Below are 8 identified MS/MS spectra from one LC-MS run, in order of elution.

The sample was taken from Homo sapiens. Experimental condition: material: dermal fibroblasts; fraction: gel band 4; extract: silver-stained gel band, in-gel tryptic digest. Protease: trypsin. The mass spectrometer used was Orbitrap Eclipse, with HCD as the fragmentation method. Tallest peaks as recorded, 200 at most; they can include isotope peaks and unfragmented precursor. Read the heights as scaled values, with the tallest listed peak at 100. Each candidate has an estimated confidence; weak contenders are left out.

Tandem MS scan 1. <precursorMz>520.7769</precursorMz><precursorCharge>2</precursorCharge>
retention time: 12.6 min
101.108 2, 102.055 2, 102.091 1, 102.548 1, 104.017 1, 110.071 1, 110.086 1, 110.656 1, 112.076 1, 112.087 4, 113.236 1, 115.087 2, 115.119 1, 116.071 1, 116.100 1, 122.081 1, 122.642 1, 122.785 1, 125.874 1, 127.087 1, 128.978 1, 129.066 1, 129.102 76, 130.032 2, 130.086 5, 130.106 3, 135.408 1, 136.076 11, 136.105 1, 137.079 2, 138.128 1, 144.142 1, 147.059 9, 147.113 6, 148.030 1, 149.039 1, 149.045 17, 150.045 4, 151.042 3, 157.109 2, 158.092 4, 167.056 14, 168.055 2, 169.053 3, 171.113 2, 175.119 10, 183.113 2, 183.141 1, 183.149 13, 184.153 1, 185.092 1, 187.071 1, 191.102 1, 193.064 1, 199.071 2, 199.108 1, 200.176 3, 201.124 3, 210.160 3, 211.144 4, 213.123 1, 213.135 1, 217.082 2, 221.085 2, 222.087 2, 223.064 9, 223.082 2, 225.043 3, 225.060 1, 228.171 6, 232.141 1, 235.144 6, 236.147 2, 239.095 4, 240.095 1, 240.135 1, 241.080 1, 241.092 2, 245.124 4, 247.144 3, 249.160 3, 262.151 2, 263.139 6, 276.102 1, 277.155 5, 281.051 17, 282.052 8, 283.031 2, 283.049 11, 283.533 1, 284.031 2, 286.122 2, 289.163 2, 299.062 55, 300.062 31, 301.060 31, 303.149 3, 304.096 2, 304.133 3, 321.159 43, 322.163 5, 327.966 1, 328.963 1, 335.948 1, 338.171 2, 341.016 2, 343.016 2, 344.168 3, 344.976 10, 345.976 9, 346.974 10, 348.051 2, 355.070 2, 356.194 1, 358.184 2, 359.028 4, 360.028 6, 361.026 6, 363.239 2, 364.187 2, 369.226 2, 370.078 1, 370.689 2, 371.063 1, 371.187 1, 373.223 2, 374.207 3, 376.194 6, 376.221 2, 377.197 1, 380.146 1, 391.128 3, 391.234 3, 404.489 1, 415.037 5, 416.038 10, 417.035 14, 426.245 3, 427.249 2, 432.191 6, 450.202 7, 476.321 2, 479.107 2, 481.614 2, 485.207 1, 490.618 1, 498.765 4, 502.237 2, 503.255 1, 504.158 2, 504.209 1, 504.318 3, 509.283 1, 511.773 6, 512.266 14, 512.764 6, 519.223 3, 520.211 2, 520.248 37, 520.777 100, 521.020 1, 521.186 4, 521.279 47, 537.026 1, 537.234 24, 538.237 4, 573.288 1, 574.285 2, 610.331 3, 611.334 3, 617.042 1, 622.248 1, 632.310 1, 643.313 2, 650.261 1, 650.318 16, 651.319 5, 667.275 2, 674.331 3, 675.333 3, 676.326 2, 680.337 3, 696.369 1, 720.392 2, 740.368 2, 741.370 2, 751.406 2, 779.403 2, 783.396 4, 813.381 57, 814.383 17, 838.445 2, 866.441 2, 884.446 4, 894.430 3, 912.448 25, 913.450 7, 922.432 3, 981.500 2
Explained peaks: 147.113 (y1); 321.159 (y2); 450.202 (y3); 537.234 (y4); 650.318 (y5); 813.381 (y6); 912.448 (y7); 228.171 (b2); 391.234 (b3); 504.318 (b4); 720.392 (b6); 894.430 (b7); 129.102 (y1-18); 130.086 (y1-17); 303.149 (y2-18); 304.133 (y2-17); 432.191 (y3-18); 519.223 (y4-18); 632.310 (y5-18); 210.160 (b2-18); 211.144 (b2-17); 373.223 (b3-18); 374.207 (b3-17); 101.108 (a1); 200.176 (a2); 363.239 (a3); 476.321 (a4); 866.441 (a7); 511.773 (p-18^2); 512.266 (p-17^2); 520.777 (p^2); 364.187 (internal YLS); 376.221 (internal VYL); 391.128 (internal SEC[+71.0371]); 504.209 (internal LSEC[+71.0371]); 102.055 (imm(E)); 136.076 (imm(Y)); 130.106 (y1-18 M+1); 137.079 (imm(Y) M+1); 322.163 (y2 M+1); 512.764 (p-17^2 M+1); 521.279 (p^2 M+1); 538.237 (y4 M+1); 651.319 (y5 M+1); 814.383 (y6 M+1); 913.450 (y7 M+1)
Assignment: KVYLSEC[+71.0371]K - probable
Taxon: Homo sapiens

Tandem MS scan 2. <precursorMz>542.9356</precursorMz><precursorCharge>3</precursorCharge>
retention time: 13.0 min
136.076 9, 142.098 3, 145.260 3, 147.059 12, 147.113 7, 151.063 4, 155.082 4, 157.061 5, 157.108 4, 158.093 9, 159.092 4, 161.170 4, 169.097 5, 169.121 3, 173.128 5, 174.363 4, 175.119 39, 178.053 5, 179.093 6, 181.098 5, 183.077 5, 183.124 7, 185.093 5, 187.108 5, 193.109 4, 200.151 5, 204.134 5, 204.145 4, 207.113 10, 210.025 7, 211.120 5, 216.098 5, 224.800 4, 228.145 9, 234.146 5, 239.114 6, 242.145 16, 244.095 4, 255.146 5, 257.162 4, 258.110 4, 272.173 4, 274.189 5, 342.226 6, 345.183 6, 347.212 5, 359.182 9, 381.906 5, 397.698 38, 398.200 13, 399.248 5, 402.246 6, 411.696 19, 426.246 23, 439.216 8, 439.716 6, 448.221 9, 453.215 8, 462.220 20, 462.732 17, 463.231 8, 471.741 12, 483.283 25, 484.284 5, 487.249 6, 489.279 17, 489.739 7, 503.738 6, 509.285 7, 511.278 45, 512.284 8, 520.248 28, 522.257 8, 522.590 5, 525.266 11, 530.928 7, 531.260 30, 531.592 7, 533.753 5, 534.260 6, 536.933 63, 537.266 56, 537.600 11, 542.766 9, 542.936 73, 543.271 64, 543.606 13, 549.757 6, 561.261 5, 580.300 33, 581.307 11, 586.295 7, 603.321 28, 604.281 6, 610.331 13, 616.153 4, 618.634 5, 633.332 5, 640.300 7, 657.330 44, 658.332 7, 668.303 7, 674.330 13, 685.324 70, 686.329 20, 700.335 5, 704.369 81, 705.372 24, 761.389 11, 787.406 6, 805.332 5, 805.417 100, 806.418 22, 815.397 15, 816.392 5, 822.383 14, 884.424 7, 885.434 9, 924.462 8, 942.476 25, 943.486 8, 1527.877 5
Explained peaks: 175.119 (y1); 274.189 (y2); 402.246 (y3); 489.279 (y4); 603.321 (y5); 704.369 (y6); 805.417 (y7); 942.476 (y8); 471.741 (y8^2); 700.335 (y11^2); 228.145 (b2); 511.278 (b4); 685.324 (b5); 822.383 (b6); 411.696 (b6^2); 462.220 (b7^2); 157.108 (y1-18); 158.093 (y1-17); 257.162 (y2-17); 586.295 (y5-17); 787.406 (y7-18); 924.462 (y8-18); 462.732 (y8-18^2); 549.757 (y9-18^2); 211.120 (b2-17); 668.303 (b5-17); 453.215 (b7-18^2); 503.738 (b8-18^2); 604.281 (b10-18^2); 200.151 (a2); 483.283 (a4); 657.330 (a5); 536.933 (p-18^3); 542.936 (p^3); 169.097 (internal AP); 216.098 (internal TN); 239.114 (internal HT); 159.092 (imm(W)); 463.231 (y8-18^2 M+1); 484.284 (a4 M+1); 512.284 (b4 M+1); 537.266 (p-18^3 M+1); 537.600 (p-18^3 M+2); 543.271 (p^3 M+1); 543.606 (p^3 M+2); 658.332 (a5 M+1); 686.329 (b5 M+1); 705.372 (y6 M+1); 806.418 (y7 M+1); 943.486 (y8 M+1)
Assignment: RAPWC[+71.0371]HTTNSQVR - probable
Taxon: Homo sapiens

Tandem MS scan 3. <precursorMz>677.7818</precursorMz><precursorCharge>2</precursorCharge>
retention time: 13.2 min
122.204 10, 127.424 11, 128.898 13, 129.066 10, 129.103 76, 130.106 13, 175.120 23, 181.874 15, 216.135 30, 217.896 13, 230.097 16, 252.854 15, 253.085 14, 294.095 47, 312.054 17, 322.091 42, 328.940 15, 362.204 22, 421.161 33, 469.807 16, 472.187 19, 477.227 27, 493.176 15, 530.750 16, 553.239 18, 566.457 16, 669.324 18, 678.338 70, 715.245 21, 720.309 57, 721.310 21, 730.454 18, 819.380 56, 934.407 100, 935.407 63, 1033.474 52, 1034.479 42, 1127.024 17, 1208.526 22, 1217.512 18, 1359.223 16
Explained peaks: 175.120 (y1); 477.227 (y3); 720.309 (y5); 819.380 (y6); 934.407 (y7); 1033.474 (y8); 322.091 (b2); 421.161 (b3); 472.187 (b4-64); 294.095 (a2); 721.310 (y5 M+1); 935.407 (y7 M+1); 1034.479 (y8 M+1)
Assignment: M[+15.9949]C[+71.0371]VDVNEC[+71.0371]QR - probable
Taxon: Homo sapiens

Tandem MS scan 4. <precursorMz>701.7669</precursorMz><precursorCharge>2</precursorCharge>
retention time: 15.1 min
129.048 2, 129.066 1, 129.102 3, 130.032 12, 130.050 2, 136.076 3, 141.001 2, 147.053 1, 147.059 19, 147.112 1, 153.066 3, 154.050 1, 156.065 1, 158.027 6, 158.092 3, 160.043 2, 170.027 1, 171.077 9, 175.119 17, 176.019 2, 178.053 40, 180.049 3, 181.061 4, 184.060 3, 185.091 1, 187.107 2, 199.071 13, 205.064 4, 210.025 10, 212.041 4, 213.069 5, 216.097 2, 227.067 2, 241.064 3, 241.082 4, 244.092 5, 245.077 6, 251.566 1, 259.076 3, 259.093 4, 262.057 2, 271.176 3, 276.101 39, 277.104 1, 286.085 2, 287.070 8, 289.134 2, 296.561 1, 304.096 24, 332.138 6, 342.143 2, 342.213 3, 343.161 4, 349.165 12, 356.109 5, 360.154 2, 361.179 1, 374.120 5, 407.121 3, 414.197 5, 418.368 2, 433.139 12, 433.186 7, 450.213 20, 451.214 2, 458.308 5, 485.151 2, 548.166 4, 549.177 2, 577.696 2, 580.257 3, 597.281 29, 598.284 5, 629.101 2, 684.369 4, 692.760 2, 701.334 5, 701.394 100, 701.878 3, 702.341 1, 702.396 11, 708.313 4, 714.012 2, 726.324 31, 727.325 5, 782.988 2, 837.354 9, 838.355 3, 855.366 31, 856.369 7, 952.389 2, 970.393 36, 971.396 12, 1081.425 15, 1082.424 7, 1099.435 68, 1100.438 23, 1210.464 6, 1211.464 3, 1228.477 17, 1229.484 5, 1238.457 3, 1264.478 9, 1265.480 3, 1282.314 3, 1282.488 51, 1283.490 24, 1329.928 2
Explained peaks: 175.119 (y1); 349.165 (y2); 450.213 (y3); 597.281 (y4); 726.324 (y5); 855.366 (y6); 970.393 (y7); 1099.435 (y8); 1228.477 (y9); 304.096 (b2); 433.139 (b3); 548.166 (b4); 158.092 (y1-17); 332.138 (y2-17); 433.186 (y3-17); 580.257 (y4-17); 708.313 (y5-18); 837.354 (y6-18); 952.389 (y7-18); 1081.425 (y8-18); 1210.464 (y9-18); 286.085 (b2-18); 147.059 (a1); 276.101 (a2); 692.760 (p-18^2); 227.067 (internal ED-18); 241.082 (internal EE-18); 245.077 (internal ED); 259.093 (internal EE); 356.109 (internal EED-18); 374.120 (internal EED); 277.104 (a2 M+1); 451.214 (y3 M+1); 598.284 (y4 M+1); 727.325 (y5 M+1); 838.355 (y6-18 M+1); 856.369 (y6 M+1); 971.396 (y7 M+1); 1082.424 (y8-18 M+1); 1100.438 (y8 M+1); 1211.464 (y9-18 M+1); 1229.484 (y9 M+1)
Assignment: C[+71.0371]EEDEEFTC[+71.0371]R - probable
Taxon: Homo sapiens

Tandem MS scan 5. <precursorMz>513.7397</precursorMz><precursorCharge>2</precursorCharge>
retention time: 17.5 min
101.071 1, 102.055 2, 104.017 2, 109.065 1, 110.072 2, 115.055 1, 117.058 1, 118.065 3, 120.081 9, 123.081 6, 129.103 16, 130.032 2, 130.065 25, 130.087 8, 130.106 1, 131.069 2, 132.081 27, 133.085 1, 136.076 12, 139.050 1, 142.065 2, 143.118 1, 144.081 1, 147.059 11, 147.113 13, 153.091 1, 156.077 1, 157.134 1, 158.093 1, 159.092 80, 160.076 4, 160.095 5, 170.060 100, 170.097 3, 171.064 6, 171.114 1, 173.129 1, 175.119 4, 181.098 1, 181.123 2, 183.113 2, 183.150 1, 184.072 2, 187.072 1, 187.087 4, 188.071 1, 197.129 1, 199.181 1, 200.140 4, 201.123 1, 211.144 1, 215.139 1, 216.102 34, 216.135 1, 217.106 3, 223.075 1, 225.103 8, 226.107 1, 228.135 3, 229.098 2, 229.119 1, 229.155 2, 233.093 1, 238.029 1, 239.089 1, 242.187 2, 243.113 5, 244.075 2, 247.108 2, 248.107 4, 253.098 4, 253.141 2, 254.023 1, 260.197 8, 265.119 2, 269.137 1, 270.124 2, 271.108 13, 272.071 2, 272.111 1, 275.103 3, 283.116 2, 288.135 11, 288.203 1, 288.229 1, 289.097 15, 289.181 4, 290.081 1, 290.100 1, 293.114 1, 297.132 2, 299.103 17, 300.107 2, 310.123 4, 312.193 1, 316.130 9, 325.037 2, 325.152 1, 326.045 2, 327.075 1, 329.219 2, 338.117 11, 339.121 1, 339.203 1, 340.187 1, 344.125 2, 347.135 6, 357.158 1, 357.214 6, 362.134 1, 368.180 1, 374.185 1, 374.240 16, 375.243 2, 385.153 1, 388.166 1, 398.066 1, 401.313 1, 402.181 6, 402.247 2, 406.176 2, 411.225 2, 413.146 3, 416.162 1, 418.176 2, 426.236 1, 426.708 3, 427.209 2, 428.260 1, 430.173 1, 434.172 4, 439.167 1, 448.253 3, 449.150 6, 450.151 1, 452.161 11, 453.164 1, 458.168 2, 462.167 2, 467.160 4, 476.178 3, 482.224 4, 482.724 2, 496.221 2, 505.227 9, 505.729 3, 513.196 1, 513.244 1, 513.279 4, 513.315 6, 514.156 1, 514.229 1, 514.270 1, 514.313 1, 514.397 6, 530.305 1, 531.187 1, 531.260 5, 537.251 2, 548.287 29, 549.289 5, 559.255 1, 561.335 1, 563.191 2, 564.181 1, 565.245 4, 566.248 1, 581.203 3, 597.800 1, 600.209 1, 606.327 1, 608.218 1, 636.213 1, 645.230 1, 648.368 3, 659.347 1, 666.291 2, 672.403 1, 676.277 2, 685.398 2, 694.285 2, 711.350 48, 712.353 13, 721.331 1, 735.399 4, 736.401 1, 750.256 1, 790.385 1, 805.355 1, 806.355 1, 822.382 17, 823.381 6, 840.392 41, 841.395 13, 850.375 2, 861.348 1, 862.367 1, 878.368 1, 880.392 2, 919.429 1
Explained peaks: 147.113 (y1); 260.197 (y2); 374.240 (y3); 548.287 (y4); 711.350 (y5); 840.392 (y6); 316.130 (b2); 129.103 (y1-18); 130.087 (y1-17); 242.187 (y2-18); 357.214 (y3-17); 531.260 (y4-17); 822.382 (y6-18); 750.256 (b5-17); 288.135 (a2); 505.227 (p-17^2); 402.181 (internal C[+71.0371]NL); 449.150 (internal EYC[+71.0371]-18); 452.161 (internal YC[+71.0371]N); 467.160 (internal EYC[+71.0371]); 565.245 (internal YC[+71.0371]NL); 581.203 (internal EYC[+71.0371]N); 102.055 (imm(E)); 136.076 (imm(Y)); 159.092 (imm(W)); 160.095 (imm(W) M+1); 375.243 (y3 M+1); 450.151 (internal EYC[+71.0371]-18 M+1); 453.164 (internal YC[+71.0371]N M+1); 505.729 (p-17^2 M+1); 549.289 (y4 M+1); 566.248 (internal YC[+71.0371]NL M+1); 712.353 (y5 M+1); 823.381 (y6-18 M+1); 841.395 (y6 M+1)
Assignment: WEYC[+71.0371]NLK - probable
Taxon: Homo sapiens

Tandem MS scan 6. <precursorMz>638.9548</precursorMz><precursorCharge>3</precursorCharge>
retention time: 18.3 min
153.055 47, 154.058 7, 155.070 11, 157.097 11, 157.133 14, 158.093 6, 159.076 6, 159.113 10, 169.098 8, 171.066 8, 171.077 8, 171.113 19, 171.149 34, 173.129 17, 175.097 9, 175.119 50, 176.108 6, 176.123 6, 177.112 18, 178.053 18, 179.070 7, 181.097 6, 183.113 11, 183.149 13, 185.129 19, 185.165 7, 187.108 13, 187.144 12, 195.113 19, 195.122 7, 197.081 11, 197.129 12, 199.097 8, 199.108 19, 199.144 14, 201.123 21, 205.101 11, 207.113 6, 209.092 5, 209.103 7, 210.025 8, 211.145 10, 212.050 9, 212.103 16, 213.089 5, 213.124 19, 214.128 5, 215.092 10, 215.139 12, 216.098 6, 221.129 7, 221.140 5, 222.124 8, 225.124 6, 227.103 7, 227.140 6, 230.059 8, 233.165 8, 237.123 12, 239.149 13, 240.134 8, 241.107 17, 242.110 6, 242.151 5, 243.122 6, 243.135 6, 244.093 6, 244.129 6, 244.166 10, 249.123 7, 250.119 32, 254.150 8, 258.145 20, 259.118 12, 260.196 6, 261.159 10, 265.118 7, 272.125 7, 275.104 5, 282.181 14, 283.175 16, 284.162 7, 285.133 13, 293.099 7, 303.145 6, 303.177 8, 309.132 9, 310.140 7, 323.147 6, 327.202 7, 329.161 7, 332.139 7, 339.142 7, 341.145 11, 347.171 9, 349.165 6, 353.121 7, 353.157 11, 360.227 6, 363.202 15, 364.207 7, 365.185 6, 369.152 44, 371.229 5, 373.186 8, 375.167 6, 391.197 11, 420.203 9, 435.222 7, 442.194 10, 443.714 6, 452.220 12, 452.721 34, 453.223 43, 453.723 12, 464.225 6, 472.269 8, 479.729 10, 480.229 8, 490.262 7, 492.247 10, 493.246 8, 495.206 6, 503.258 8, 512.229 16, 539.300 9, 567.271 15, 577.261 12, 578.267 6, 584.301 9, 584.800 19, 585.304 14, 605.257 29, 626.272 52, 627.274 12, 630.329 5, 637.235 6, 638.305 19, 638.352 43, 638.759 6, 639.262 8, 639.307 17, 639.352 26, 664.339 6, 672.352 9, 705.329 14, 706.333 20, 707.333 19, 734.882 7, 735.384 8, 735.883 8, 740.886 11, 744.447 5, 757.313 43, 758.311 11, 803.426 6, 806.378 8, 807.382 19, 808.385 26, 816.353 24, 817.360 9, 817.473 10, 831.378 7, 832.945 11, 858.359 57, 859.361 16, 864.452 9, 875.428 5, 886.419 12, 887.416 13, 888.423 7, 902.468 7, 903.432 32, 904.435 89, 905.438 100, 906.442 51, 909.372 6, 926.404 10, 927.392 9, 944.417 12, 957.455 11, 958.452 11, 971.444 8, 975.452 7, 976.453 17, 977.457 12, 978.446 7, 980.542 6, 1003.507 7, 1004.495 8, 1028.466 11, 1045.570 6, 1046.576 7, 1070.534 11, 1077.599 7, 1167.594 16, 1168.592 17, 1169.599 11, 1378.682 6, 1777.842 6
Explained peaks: 175.119 (y1); 349.165 (y2); 512.229 (y3); 626.272 (y4); 757.313 (y5); 858.359 (y6); 971.444 (y7); 1028.466 (y8); 199.108 (b2); 442.194 (b4); 605.257 (b5); 816.353 (b7); 944.417 (b9); 158.093 (y1-17); 332.139 (y2-17); 495.206 (y3-17); 181.097 (b2-18); 310.140 (b3-18); 926.404 (b9-18); 927.392 (b9-17); 171.113 (a2); 577.261 (a5); 242.151 (internal AGL); 341.145 (internal PEN); 375.167 (internal NYP); 176.123 (y1 M+1); 578.267 (a5 M+1); 627.274 (y4 M+1); 758.311 (y5 M+1); 817.360 (b7 M+1); 859.361 (y6 M+1)
Assignment: TPENYPNAGLTMNYC[+71.0371]R - probable
Taxon: Homo sapiens

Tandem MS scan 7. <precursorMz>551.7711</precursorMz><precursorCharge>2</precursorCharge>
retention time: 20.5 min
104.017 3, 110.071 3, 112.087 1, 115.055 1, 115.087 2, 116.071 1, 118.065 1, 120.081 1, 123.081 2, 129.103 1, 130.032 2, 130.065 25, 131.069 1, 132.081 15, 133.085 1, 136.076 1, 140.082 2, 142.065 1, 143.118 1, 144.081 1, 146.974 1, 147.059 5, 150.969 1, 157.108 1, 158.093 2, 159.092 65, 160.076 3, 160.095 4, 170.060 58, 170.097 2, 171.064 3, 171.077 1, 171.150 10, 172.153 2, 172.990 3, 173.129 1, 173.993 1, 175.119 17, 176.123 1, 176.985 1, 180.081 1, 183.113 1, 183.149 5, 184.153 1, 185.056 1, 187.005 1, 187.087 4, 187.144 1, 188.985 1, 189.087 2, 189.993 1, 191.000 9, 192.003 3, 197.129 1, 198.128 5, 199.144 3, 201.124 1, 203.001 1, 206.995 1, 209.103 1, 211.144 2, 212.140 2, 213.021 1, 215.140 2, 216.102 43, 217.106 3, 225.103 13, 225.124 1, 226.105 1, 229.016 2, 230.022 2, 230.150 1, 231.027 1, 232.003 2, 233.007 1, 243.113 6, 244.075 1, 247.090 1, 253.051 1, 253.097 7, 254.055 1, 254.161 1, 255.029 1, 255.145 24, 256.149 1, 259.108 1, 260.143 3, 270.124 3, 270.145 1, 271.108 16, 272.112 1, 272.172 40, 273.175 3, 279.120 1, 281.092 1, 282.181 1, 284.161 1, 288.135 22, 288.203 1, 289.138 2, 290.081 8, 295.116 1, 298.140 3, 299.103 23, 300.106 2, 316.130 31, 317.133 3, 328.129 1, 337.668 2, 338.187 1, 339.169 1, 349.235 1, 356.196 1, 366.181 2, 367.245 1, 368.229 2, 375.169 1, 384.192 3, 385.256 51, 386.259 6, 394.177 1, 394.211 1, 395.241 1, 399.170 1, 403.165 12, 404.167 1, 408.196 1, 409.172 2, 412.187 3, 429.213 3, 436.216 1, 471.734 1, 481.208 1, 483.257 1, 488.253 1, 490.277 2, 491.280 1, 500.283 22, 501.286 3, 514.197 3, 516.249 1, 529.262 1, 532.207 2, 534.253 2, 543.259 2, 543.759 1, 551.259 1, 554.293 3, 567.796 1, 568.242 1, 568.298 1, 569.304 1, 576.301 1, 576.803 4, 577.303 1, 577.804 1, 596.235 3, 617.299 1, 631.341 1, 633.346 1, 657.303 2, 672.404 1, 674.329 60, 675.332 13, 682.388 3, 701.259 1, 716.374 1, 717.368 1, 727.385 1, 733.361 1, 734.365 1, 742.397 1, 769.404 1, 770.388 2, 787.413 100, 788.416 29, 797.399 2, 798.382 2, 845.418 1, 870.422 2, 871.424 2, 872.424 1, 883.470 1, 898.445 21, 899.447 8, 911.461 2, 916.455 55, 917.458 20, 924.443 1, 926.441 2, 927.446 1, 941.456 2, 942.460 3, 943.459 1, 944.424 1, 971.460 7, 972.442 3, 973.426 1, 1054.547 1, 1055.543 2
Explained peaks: 175.119 (y1); 272.172 (y2); 385.256 (y3); 500.283 (y4); 674.329 (y5); 337.668 (y5^2); 787.413 (y6); 394.211 (y6^2); 916.455 (y7); 316.130 (b2); 429.213 (b3); 157.108 (y1-18); 158.093 (y1-17); 254.161 (y2-18); 255.145 (y2-17); 367.245 (y3-18); 368.229 (y3-17); 483.257 (y4-17); 657.303 (y5-17); 769.404 (y6-18); 770.388 (y6-17); 898.445 (y7-18); 288.135 (a2); 543.259 (p-17^2); 183.149 (internal IP-28); 211.144 (internal IP); 290.081 (internal C[+71.0371]D); 403.165 (internal LC[+71.0371]D); 516.249 (internal LC[+71.0371]DI); 532.207 (internal ELC[+71.0371]D); 112.087 (imm(R-17)); 159.092 (imm(W)); 160.095 (imm(W) M+1); 176.123 (y1 M+1); 184.153 (internal IP-28 M+1); 256.149 (y2-17 M+1); 273.175 (y2 M+1); 289.138 (a2 M+1); 317.133 (b2 M+1); 386.259 (y3 M+1); 404.167 (internal LC[+71.0371]D M+1); 501.286 (y4 M+1); 543.759 (p-17^2 M+1); 675.332 (y5 M+1); 788.416 (y6 M+1); 899.447 (y7-18 M+1); 917.458 (y7 M+1)
Assignment: WELC[+71.0371]DIPR - probable
Taxon: Homo sapiens

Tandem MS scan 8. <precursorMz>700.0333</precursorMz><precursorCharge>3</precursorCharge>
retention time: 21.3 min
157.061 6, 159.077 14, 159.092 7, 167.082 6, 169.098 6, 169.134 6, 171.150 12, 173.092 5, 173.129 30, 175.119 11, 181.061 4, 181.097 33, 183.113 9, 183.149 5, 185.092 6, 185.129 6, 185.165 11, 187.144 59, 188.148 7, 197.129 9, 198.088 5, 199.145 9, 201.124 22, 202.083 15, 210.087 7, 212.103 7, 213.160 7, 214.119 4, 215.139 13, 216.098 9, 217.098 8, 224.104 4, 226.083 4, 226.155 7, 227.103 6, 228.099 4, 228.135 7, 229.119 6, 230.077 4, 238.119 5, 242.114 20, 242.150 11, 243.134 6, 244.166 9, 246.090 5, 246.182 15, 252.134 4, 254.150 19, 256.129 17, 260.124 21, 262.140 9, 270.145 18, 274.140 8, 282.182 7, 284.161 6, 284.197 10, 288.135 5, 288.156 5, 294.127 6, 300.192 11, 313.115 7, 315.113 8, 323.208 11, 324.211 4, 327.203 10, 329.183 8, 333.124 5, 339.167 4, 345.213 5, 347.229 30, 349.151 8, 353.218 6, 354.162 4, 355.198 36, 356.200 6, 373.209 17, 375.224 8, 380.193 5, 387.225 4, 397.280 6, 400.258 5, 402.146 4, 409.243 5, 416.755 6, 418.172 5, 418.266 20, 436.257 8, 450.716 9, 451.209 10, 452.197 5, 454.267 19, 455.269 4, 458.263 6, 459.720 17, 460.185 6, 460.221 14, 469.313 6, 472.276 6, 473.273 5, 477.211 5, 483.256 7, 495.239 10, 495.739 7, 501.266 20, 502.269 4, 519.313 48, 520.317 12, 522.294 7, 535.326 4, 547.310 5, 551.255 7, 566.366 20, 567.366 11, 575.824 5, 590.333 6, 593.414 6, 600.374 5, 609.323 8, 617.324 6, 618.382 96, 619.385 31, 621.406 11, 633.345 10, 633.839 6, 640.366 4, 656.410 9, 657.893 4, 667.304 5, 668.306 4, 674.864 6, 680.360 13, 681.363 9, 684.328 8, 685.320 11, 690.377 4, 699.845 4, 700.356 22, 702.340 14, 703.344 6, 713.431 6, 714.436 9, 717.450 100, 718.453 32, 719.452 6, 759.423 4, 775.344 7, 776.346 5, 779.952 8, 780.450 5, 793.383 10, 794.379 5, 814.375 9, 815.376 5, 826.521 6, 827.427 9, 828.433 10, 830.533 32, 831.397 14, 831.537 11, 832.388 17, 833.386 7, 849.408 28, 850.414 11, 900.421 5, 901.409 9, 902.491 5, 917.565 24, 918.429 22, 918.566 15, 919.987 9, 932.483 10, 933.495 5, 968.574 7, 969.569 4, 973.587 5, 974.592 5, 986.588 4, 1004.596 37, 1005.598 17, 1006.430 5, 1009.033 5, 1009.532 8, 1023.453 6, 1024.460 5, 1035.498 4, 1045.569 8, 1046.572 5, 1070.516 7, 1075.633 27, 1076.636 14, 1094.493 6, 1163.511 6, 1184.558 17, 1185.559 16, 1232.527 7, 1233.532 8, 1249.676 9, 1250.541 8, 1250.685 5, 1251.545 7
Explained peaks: 246.182 (y2); 347.229 (y3); 418.266 (y4); 519.313 (y5); 618.382 (y6); 717.450 (y7); 830.533 (y8); 917.565 (y9); 1004.596 (y10); 1075.633 (y11); 1249.676 (y12); 919.987 (y17^2); 159.077 (b2); 260.124 (b3); 373.209 (b4); 501.266 (b5); 702.340 (b7); 849.408 (b8); 1023.453 (b9); 1094.493 (b10); 400.258 (y4-18); 201.124 (y4-17^2); 600.374 (y6-18); 986.588 (y10-18); 242.114 (b3-18); 355.198 (b4-18); 483.256 (b5-18); 684.328 (b7-18); 685.320 (b7-17); 831.397 (b8-18); 832.388 (b8-17); 1006.430 (b9-17); 1163.511 (b11-18); 1250.541 (b12-18); 345.213 (a4); 473.273 (a5); 171.150 (internal VV-28); 173.092 (internal TA); 185.165 (internal LV-28); 187.144 (internal TL-28); 197.129 (internal TL-18); 198.088 (internal QS-18); 199.145 (internal VV); 202.083 (internal SN); 213.160 (internal LV); 215.139 (internal TL); 216.098 (internal QS); 242.150 (internal LQ); 246.090 (internal C[+71.0371]A); 256.129 (internal TAT-18); 270.145 (internal SSL-18); 274.140 (internal TAT); 282.182 (internal SLV-18); 288.156 (internal SSL); 300.192 (internal SLV); 315.113 (internal C[+71.0371]AS-18); 329.183 (internal LQS); 333.124 (internal C[+71.0371]AS); 349.151 (internal SNF); 387.225 (internal SSLV); 477.211 (internal QSNF); 188.148 (internal TL-28 M+1); 356.200 (b4-18 M+1); 502.269 (b5 M+1); 520.317 (y5 M+1); 619.385 (y6 M+1); 703.344 (b7 M+1); 718.453 (y7 M+1); 719.452 (y7 M+2); 831.537 (y8 M+1); 833.386 (b8-17 M+1); 850.414 (b8 M+1); 918.566 (y9 M+1); 1005.598 (y10 M+1); 1024.460 (b9 M+1); 1076.636 (y11 M+1); 1250.685 (y12 M+1); 1251.545 (b12-18 M+1)
Assignment: TGTLQSNFC[+71.0371]ASSLVVTATVK - probable
Taxon: Homo sapiens